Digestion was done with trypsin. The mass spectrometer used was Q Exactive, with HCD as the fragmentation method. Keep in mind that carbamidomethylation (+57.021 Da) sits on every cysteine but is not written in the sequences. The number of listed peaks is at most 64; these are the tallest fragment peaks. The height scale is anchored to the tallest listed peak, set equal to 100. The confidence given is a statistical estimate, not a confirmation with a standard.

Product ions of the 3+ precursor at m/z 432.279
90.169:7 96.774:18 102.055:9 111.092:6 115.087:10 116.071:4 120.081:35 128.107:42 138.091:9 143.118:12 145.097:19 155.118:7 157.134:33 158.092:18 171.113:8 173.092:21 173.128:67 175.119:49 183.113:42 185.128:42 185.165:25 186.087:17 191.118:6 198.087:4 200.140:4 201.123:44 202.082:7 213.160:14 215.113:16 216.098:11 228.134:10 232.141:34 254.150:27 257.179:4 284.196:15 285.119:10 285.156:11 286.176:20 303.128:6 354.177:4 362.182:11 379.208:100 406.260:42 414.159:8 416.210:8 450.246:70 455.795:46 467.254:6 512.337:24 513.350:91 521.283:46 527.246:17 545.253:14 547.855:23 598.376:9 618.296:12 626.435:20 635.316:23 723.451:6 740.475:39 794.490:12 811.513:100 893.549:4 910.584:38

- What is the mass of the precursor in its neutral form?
  Taking the proton mass 1.00728 off the m/z and then multiplying by 3 gives 1293.815 Da.

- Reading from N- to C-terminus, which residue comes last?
  Arginine, symbol R.

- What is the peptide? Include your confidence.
  VTALVANLPIKR
Confidence in the match: secure, 99%

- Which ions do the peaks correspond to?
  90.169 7 ?
96.774 18 ?
102.055 9 ?
111.092 6 ?
115.087 10 ?
116.071 4 ?
120.081 35 ?
128.107 42 ?
138.091 9 ?
143.118 12 internal VA-28
145.097 19 internal TA-28
155.118 7 ?
157.134 33 internal AL-28
158.092 18 y1-17
171.113 8 internal VA
173.092 21 internal TA
173.128 67 a2
175.119 49 y1
183.113 42 b2-18
185.128 42 internal AL
185.165 25 internal LV-28
186.087 17 internal AN
191.118 6 ?
198.087 4 ?
200.140 4 y3-17^2
201.123 44 b2
202.082 7 ?
213.160 14 internal LV
215.113 16 ?
216.098 11 ?
228.134 10 internal NL
232.141 34 ?
254.150 27 b3-18
257.179 4 y4^2
284.196 15 internal ALV
285.119 10 ?
285.156 11 internal VAN
286.176 20 internal TAL
303.128 6 ?
354.177 4 ?
362.182 11 ?
379.208 100 ?
406.260 42 y7^2
414.159 8 ?
416.210 8 ?
450.246 70 ?
455.795 46 y8^2
467.254 6 ?
512.337 24 y9^2
513.350 91 y4
521.283 46 ?
527.246 17 ?
545.253 14 ?
547.855 23 y10^2
598.376 9 y11^2
618.296 12 ?
626.435 20 y5
635.316 23 ?
723.451 6 y6-17
740.475 39 y6
794.490 12 y7-17
811.513 100 y7
893.549 4 y8-17
910.584 38 y8